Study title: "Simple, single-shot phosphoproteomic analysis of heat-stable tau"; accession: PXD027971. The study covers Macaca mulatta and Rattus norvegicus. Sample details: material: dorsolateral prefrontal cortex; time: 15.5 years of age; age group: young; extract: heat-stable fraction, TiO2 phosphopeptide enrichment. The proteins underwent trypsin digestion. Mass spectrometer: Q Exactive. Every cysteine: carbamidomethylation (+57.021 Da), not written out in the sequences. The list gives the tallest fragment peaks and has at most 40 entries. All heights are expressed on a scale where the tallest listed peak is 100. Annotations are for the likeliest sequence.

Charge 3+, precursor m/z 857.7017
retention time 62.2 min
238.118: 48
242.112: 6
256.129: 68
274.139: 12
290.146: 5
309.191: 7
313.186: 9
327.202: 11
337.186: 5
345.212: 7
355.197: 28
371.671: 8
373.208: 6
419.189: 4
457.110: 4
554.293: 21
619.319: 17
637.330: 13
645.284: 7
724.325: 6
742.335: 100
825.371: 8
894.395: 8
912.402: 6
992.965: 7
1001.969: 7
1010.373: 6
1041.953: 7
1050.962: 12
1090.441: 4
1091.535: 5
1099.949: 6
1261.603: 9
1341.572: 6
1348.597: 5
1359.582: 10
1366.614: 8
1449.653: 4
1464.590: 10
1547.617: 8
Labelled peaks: 256.129: b_3-H2O, 274.139: b_3, 290.146: y_2, 309.191: int. KTP-H2O, 313.186: int. PSK, 327.202: int. KTP, 345.212: a_4, 355.197: b_4-H2O, 371.671: y_6^2, 373.208: b_4, 419.189: y_3, 645.284: y_5, 724.325: y_6-H2O, 742.335: y_6, 825.371: y_7-H3PO4, 912.402: y_8-H3PO4, 1010.373: y_8, 1050.962: y_19-H3PO4^2, 1099.949: y_19^2, 1366.614: y_12-H3PO4, 1464.590: y_12, 1547.617: y_13-H2O
Best match: ATTVPGS[Phospho]PSKTPEEVST[Phospho]PPEEDR (uncertain, 40%) / ATTVPGSPSKT[Phospho]PEEVST[Phospho]PPEEDR (outside chance, 15%) / ATTVPGS[Phospho]PSKTPEEVS[Phospho]TPPEEDR (outside chance, 15%) / ATTVPGSPS[Phospho]KTPEEVST[Phospho]PPEEDR (outside chance, 10%)
The doubt is over which residue is modified.
Neutral mass: 2570.083 Da